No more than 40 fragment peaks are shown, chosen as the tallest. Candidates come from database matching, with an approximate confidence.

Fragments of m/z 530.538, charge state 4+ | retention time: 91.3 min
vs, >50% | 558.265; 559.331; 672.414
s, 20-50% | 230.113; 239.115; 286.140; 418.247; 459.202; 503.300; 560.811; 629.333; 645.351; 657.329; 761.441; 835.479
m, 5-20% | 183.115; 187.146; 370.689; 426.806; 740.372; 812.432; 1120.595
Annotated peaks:
| m/z | ion |
|---|---|
| 559.331 | y5 |
| 672.414 | y6 |
| 835.479 | y7 |
| 418.247 | y7²⁺ |
| 503.300 | y9²⁺ |
| 1120.595 | y10 |
| 560.811 | y10²⁺ |
| 239.115 | b2 |
| 459.202 | b4 |
| 558.265 | b5 |
| 657.329 | b6 |
| 740.372 | b7-H2O |
| 370.689 | b7-H2O²⁺ |
| 230.113 | internal-TQ |
| 286.140 | internal-LDG |
Suggested sequence: HTGYVVTQLDGLYLGAQKR
Certainty: very high, 99%
Mods: none; Monoisotopic mass: 2118.1222 Da; Share of listed intensity explained: 80%; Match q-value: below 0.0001; Organism: Mus musculus; Order not fixed by the main ion series: H1-T2, G3-Y4, T7-L9, G11-L12, G15-R19

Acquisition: The biological source of the sample is Mus musculus. Proteins were digested with trypsin. Mass spectrometer: Orbitrap Exploris 480. Fragmentation method: HCD.